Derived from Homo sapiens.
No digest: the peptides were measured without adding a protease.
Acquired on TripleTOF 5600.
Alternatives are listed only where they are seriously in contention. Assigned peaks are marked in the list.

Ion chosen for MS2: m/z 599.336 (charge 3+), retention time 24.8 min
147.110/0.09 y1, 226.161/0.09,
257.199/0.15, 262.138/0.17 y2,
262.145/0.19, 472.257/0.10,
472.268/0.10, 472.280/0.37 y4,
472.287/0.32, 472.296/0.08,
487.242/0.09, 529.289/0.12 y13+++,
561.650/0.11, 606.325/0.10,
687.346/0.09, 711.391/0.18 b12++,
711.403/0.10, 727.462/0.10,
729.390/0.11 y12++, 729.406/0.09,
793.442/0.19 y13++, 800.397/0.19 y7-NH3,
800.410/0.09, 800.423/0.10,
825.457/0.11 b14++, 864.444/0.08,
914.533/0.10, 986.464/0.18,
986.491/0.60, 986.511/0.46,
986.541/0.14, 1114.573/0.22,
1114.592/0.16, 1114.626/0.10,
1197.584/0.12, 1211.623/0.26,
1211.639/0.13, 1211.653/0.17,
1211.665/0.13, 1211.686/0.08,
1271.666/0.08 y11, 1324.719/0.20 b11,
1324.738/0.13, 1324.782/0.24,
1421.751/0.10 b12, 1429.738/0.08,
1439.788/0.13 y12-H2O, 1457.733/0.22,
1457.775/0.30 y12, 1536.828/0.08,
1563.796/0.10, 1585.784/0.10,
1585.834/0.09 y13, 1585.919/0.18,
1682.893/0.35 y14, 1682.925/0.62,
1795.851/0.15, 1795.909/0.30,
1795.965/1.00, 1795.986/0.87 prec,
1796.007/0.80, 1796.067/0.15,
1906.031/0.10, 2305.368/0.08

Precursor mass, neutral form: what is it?
It comes to 1794.986 Da, via (m/z − 1.00728) × 3.

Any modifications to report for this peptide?
Negative.

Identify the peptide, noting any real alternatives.
IPKWLQRGVMDPLDK
Match probability: 99%